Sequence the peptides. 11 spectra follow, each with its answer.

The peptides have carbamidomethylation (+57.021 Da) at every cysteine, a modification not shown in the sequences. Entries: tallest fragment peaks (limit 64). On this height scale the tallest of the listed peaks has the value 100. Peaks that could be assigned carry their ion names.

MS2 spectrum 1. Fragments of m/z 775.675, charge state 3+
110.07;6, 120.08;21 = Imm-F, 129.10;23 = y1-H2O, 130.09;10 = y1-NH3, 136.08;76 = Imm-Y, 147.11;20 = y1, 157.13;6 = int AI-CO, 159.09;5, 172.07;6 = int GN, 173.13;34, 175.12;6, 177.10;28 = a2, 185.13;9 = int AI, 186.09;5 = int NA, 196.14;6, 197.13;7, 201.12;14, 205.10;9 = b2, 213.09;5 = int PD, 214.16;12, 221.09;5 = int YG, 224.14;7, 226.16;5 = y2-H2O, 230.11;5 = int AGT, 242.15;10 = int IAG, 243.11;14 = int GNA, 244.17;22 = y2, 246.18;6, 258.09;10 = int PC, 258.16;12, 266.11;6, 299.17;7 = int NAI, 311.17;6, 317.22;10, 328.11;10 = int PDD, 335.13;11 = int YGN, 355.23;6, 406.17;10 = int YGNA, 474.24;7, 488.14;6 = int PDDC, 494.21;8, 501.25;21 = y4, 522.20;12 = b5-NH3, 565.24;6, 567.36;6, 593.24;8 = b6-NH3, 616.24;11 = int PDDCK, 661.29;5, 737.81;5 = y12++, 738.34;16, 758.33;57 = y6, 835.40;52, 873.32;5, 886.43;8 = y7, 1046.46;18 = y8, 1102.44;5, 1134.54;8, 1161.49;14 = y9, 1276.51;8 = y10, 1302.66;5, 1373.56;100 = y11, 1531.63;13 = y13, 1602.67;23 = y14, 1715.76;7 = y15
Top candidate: GFYGNAIAGTPDDCKPCPCPK
Probability correct: 0.99
Alternatives: -
PTMs: only the fixed ones; Explained intensity: 71%

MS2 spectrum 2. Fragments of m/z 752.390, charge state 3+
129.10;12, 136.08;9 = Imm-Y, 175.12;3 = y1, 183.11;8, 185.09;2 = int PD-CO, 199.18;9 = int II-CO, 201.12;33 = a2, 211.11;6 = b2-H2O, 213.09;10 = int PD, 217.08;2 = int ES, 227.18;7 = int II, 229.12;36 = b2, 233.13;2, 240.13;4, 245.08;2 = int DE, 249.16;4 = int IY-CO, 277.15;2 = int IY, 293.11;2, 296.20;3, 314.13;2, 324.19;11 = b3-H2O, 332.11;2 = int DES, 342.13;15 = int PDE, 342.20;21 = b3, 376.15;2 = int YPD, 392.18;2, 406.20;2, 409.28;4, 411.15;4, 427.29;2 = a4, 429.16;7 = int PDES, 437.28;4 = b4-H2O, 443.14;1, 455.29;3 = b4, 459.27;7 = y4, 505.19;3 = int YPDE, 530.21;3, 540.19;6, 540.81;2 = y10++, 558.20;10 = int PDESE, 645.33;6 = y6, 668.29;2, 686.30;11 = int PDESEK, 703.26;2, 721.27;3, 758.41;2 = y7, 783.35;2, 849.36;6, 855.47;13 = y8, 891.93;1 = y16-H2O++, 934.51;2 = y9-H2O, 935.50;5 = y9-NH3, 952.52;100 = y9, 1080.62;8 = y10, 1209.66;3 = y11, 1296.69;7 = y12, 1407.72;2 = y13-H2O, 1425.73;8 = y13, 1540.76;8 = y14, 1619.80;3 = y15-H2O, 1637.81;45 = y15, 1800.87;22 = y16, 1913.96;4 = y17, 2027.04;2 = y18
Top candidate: EVIIYPDESEKPPLGEGLNR
Probability correct: 0.99
Alternatives: -
PTMs: none; Explained intensity: 87%; Protein: Nuclear pore complex protein Nup98-Nup96 (LOC118280944, A0A9R0F2A6)

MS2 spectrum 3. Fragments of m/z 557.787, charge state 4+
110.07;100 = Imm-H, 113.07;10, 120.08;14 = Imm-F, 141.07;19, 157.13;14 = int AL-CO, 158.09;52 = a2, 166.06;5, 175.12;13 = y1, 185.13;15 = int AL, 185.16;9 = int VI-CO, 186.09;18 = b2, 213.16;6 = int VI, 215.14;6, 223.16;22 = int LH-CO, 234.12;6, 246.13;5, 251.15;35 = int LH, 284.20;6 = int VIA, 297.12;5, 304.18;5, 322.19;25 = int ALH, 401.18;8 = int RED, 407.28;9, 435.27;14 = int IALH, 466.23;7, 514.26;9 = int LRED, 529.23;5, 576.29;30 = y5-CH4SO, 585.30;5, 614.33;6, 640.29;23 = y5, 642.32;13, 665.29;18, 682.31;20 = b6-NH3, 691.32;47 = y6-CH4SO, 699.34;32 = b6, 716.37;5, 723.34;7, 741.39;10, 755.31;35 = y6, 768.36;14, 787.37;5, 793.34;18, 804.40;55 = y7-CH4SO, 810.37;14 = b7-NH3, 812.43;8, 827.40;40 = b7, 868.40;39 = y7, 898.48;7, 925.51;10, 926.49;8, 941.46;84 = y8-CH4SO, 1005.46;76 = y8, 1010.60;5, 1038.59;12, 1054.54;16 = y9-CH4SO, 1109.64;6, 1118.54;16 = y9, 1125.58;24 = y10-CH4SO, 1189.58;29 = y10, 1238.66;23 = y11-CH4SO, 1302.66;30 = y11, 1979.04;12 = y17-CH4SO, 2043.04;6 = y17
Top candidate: NALREDQVIALHIDNGFM[Oxidation]R
Probability correct: 0.99
Alternatives: -
PTMs: oxidation on M18; Explained intensity: 81%

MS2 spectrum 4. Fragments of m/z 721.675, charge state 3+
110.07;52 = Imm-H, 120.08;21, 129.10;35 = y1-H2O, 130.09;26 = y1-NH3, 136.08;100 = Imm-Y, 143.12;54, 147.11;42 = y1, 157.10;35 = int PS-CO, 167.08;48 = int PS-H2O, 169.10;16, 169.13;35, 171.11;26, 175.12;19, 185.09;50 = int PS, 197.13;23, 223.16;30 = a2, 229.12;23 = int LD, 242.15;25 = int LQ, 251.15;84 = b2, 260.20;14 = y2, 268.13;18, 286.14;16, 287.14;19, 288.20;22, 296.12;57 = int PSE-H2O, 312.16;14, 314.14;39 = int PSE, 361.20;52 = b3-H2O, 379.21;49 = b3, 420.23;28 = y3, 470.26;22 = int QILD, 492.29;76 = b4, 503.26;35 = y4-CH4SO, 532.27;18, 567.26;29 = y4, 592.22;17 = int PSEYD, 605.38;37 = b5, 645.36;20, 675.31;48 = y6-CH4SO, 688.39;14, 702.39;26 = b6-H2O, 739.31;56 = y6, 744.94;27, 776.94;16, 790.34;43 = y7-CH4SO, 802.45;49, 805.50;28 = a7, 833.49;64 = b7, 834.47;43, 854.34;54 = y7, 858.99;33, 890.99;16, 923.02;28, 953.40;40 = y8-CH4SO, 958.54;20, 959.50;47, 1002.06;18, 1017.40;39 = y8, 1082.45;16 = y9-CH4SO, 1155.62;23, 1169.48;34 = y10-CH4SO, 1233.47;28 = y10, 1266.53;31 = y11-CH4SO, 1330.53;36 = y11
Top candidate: HLQILDIPSEYDGDM[Oxidation]CLK
Probability correct: 0.99
Alternatives: -
PTMs: oxidation on M15; Explained intensity: 70%

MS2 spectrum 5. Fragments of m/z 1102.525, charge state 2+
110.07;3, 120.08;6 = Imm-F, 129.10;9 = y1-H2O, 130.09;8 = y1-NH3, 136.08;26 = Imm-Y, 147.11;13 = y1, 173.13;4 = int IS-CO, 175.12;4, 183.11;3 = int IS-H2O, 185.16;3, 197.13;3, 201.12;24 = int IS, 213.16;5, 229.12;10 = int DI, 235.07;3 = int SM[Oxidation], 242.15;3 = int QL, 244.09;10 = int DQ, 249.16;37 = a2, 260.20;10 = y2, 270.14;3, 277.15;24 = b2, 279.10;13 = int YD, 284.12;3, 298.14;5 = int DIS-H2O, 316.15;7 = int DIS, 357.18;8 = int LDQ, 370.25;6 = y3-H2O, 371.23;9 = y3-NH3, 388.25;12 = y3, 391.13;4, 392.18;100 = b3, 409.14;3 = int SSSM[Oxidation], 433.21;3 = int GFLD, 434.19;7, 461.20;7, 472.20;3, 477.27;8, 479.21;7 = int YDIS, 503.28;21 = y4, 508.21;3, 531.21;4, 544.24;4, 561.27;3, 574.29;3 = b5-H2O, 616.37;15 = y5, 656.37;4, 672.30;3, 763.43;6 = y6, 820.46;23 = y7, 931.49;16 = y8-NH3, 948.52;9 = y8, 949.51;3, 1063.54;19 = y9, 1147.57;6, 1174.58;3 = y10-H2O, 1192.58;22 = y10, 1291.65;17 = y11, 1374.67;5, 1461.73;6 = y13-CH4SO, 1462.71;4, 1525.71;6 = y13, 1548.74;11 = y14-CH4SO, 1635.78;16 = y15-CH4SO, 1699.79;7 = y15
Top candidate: LYDISSSM[Oxidation]VEDQGFLDQLK
Probability correct: 0.99
Alternatives: -
PTMs: oxidation on M8; Explained intensity: 86%

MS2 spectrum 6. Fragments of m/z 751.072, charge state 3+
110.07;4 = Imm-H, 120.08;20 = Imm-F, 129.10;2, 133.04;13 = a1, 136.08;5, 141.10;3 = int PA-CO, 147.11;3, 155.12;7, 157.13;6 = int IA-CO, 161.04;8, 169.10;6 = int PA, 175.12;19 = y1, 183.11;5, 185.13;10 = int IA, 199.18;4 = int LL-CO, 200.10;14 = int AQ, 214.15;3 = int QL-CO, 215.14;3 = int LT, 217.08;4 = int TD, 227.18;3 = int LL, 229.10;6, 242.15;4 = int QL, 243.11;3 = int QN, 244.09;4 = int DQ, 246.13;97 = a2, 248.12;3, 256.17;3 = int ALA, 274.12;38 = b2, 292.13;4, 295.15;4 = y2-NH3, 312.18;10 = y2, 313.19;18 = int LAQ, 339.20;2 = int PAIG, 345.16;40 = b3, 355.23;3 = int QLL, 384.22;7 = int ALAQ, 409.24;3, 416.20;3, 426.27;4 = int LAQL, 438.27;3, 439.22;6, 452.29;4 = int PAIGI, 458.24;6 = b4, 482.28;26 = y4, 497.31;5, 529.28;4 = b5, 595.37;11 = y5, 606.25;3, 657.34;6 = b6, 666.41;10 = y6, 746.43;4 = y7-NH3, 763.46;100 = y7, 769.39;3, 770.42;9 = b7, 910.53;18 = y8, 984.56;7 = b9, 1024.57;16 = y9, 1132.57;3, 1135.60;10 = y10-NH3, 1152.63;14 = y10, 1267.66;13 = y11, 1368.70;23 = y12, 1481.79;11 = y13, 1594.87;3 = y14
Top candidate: CIALAQLLTDQNFPAIGIHR
Probability correct: 0.99
Alternatives: -
PTMs: only the fixed ones; Explained intensity: 90%; Protein: RNA helicase (LOC118274820, A0A2H1VKS8)

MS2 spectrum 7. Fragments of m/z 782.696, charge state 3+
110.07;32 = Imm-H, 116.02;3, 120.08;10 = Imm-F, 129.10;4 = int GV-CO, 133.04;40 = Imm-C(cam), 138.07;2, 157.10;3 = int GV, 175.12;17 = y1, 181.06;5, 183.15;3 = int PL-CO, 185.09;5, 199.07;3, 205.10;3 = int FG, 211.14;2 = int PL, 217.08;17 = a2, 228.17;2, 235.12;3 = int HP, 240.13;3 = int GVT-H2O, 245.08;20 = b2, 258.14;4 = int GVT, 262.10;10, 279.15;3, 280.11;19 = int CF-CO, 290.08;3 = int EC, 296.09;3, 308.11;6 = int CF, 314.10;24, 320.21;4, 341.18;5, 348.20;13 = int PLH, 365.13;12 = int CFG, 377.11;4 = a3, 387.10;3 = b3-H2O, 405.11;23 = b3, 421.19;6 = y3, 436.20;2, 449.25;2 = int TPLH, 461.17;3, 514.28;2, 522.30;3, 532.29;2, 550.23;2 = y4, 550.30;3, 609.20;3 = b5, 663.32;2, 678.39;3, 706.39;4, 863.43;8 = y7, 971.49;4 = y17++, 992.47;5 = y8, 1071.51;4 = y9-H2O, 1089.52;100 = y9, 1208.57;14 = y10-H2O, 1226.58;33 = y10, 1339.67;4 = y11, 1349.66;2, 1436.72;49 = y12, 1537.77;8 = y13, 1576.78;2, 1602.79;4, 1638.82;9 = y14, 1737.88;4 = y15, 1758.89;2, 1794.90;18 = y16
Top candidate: DECFGVTTPLHPESLLEMDR
Probability correct: 0.99
Alternatives: -
PTMs: only the fixed ones; Explained intensity: 83%; Protein: SFRICE_002669 (LOC126911970, A0A2H1VI35)

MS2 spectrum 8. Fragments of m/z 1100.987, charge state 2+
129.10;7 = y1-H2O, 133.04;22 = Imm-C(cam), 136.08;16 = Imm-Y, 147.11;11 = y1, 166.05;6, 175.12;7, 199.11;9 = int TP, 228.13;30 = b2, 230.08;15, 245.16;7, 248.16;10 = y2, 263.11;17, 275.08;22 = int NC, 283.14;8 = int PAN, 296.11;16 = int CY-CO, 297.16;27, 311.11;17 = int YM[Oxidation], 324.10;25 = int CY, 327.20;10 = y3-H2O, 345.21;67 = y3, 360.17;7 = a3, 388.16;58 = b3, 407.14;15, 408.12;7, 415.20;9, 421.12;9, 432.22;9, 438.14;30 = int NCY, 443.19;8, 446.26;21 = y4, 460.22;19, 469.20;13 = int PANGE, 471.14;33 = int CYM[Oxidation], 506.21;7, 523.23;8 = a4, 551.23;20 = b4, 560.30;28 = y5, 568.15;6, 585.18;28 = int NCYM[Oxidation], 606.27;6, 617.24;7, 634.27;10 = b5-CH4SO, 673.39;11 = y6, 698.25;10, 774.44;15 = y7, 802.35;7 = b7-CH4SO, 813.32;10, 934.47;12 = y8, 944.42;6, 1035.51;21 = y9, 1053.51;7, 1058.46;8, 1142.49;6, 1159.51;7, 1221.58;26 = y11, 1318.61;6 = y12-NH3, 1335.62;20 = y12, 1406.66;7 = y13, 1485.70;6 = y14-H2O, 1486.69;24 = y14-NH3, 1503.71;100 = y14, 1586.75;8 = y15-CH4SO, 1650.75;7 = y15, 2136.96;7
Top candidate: INCYM[Oxidation]PANGETCTINTPTK
Probability correct: 0.99
Alternatives: -
PTMs: oxidation on M5; Explained intensity: 77%

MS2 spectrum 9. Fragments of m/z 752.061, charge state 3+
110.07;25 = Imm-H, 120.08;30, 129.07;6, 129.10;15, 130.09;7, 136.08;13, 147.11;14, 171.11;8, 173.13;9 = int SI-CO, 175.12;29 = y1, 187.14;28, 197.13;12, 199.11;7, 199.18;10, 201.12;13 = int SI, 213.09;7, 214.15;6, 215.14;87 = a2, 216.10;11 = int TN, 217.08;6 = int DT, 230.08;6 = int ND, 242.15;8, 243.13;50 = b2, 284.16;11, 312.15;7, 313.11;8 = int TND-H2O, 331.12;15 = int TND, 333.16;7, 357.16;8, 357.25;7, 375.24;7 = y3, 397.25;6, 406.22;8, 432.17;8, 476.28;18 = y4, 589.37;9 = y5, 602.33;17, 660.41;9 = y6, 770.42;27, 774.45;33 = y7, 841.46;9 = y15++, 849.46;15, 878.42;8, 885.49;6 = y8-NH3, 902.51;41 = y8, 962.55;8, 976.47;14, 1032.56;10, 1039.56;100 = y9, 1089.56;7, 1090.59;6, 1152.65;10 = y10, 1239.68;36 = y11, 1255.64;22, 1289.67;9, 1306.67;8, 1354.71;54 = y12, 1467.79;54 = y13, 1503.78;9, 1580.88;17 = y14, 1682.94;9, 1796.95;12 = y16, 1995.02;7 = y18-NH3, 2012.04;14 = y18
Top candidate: IETNDTLLDSIHQNAITSIR
Probability correct: 0.99
Alternatives: -
PTMs: none; Explained intensity: 64%; Protein: Actin-related protein 2/3 complex subunit (arpc40, H9CTT0)

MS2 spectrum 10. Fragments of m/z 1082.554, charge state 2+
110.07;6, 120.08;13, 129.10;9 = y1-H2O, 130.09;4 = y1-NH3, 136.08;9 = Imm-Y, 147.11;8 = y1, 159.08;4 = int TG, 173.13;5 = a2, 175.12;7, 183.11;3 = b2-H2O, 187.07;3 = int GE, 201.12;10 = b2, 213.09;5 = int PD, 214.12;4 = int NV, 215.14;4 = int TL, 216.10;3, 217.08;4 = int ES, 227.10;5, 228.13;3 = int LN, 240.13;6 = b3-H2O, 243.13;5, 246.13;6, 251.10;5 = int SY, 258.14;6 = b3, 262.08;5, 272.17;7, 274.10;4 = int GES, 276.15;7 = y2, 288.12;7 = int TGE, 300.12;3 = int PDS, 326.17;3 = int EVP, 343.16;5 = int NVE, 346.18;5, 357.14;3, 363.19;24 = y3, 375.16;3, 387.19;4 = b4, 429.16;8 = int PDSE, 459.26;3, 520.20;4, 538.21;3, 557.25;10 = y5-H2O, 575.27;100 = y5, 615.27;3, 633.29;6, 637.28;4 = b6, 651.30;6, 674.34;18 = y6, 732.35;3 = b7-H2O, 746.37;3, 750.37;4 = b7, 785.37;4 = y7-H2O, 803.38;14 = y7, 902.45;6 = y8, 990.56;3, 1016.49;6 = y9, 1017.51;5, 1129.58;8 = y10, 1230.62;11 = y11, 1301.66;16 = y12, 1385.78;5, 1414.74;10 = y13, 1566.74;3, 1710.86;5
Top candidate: VTGESYLLATLNVEVPDSEK
Probability correct: 0.99
Alternatives: -
PTMs: none; Explained intensity: 76%; Protein: Sorting nexin (LOC126910596, A0A2H1UZT0)

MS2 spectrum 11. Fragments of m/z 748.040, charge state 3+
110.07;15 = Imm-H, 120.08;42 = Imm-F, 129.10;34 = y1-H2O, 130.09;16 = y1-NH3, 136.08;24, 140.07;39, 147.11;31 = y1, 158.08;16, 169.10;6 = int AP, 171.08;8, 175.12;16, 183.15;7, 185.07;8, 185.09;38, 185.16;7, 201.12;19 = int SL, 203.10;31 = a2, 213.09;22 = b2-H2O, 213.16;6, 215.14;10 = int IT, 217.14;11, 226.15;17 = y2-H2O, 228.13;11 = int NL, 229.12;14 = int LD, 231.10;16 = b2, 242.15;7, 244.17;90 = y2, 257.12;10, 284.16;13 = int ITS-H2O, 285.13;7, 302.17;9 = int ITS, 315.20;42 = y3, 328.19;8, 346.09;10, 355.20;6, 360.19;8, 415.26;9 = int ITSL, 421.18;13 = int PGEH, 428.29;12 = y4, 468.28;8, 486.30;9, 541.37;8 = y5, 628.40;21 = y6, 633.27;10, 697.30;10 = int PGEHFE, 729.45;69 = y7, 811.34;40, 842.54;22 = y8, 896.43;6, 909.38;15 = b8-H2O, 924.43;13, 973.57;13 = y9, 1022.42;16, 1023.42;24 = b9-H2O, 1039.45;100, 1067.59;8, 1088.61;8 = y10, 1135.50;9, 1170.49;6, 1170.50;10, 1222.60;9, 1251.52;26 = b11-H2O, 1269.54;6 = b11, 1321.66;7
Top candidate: ETPGEHFENLDMITSLLAPK
Probability correct: 0.99
Alternatives: -
PTMs: none; Explained intensity: 59%

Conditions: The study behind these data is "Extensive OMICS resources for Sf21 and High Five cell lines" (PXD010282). Species listed for the study: Spodoptera frugiperda and Trichoplusia ni. The enzyme used for digestion was trypsin. The software merged each recognised isotope cluster into one peak at charge 1.